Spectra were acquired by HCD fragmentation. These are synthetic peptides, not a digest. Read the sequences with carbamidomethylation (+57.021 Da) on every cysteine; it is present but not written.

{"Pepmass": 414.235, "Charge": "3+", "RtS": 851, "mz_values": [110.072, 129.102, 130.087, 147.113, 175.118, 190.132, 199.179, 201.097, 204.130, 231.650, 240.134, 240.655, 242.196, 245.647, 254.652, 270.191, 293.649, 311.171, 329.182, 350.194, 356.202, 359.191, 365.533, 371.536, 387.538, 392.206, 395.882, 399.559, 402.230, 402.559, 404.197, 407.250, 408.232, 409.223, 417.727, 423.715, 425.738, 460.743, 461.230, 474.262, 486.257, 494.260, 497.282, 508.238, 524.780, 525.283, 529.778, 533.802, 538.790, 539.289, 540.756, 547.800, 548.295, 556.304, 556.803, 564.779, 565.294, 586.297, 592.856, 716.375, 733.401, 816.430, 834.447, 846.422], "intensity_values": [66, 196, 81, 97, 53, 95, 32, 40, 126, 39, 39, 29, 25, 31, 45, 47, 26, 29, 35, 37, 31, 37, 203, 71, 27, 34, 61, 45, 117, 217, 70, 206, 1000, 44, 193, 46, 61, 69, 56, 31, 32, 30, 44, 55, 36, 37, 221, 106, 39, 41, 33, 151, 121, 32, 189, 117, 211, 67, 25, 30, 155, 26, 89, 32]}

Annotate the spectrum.
y(1) +K: 147.113
y(6): 733.401
y(7) +T: 834.447
y(7)^2+: 417.727
y(8)^2+ +H: 486.257
b(2) +RI: 270.191
b(3) +H: 407.250
b(3)^2+: 204.130
b(4)^2+ +T: 254.652
b(7)^2+ +GER: 425.738
b(8)^2+ +P: 474.262
b(9)^2+ +F: 547.800
y(1)-18: 129.102
y(1)-17: 130.087
y(6)-17: 716.375
y(7)-18: 816.430
b(4)-18^2+: 245.647
b(5)-17: 548.295
b(9)-18^2+: 538.790
b(9)-17^2+: 539.289
a(2): 242.196
parent-18^3+: 408.232
internal-IHTG: 409.223
imm(H): 110.072

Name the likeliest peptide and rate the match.
RIHTGERPFK (99%)

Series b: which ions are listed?
b2, b3, b4, b7, b8 and b9.